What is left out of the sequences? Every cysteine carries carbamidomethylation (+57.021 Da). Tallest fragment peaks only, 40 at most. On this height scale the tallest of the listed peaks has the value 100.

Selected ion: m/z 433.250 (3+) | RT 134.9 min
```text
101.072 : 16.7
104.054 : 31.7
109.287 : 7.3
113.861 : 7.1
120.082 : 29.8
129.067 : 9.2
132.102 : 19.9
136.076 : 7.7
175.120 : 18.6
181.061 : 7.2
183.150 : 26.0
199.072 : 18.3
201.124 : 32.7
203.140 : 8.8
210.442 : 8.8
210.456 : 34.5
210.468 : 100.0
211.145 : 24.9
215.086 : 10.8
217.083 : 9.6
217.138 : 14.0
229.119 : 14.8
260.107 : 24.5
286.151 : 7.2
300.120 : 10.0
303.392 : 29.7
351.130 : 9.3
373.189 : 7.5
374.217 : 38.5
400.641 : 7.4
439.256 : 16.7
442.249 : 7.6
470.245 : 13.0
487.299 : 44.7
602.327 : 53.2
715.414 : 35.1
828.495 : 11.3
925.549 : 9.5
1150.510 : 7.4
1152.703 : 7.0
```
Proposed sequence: GAMIPLLDLAQR
Confidence: near certain, 99%
Explained intensity: 56%
Backbone bonds with an ion: 9 of 11
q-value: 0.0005
Protein: GH08937p (ND-24, Q7JYN2)
Protein positions: 97-108
Organism: Drosophila melanogaster
Annotation: 602.327 [y5], 487.299 [y4], 374.217 [y3], 715.414 [y6], 201.124 [int LD-CO], 104.054 [immonium M], 183.150 [int IP-CO], 211.145 [int IP], 260.107 [b3], 175.120 [y1], 101.072 [a2], 439.256 [int PLLD], 229.119 [int LD], 470.245 [b5], 828.495 [y7], 925.549 [y8], 129.067 [b2], 442.249 [a5], 373.189 [b4], 286.151 [y2-NH3]

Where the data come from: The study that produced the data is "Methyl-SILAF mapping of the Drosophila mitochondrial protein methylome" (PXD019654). Derived from Drosophila melanogaster. The peptides come from proteins digested with trypsin. Fragmented using HCD.